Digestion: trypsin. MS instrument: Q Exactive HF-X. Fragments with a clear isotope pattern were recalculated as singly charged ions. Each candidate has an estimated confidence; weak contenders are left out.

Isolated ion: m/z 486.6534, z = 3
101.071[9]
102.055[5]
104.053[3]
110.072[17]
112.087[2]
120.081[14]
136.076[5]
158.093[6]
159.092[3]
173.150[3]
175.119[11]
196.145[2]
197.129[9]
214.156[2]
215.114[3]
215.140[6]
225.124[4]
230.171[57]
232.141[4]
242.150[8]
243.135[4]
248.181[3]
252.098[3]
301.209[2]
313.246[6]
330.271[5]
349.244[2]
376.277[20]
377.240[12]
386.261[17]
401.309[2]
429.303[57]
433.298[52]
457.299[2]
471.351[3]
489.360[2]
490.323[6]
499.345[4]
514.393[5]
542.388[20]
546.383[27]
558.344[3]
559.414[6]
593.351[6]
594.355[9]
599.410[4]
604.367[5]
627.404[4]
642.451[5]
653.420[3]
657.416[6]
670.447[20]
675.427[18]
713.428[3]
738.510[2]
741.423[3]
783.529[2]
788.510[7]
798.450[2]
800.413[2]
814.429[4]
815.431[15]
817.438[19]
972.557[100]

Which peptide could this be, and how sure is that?
AK(tmt)LQIELGK(tmt)
Match confidence: 99%
Lower-ranked matches: none close

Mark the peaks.
101.071: imm(Q)
102.055: imm(E)
230.171: cleaved tag
376.277: y1
401.309: a2
429.303: b2
433.298: y2
514.393: a3
542.388: b3
546.383: y3
599.410: internal-K(tmt)LQ
642.451: a4
653.420: b4-NH3
657.416: y4-H2O
670.447: b4
675.427: y4
783.529: b5
788.510: y5

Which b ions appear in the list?
b2, b3, b4 and b5.